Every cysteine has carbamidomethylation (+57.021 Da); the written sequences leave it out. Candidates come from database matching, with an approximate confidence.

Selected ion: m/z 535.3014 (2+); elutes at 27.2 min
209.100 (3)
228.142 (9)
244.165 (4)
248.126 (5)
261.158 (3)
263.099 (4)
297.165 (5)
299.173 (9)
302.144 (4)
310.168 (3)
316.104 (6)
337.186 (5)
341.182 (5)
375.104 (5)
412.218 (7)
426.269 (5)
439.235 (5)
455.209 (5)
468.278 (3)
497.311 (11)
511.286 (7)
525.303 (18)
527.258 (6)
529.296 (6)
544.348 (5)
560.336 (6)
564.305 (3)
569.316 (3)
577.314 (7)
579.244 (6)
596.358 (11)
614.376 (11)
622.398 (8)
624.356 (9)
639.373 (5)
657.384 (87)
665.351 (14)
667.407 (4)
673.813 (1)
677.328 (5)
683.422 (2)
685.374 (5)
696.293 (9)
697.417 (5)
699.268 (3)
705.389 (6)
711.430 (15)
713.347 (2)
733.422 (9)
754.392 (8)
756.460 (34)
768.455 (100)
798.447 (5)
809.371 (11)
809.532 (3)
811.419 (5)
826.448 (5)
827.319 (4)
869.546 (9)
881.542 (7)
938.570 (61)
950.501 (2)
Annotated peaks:
mz,ion
244.165,y2
614.376,y6
711.430,y7
768.455,y8
881.542,y9
938.570,y10
826.448,b9
798.447,a9
341.182,int. GPSV
468.278,int. PSVAI
Interpretation: MGIGPSVAIPK (99%)
Modified residues: none; Matched intensity: 34%; Bond coverage: 6 of 10; Source protein: Uncharacterized protein (PDIGIT_LOCUS4365, A0A9W4XH03); Location: 310-320; Species: Periconia digitata; Precursor neutral mass: 1068.588 Da; Peptide ends: one end was not made by the enzyme; Residues the ladder does not order: S6-I9, P10-K11

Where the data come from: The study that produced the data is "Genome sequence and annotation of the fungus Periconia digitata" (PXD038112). The biological source of the sample is Periconia digitata. Sample details: strain: Y3 (CNCM I-4278); material: mycelium. The digesting enzyme was trypsin. Measured on timsTOF Pro.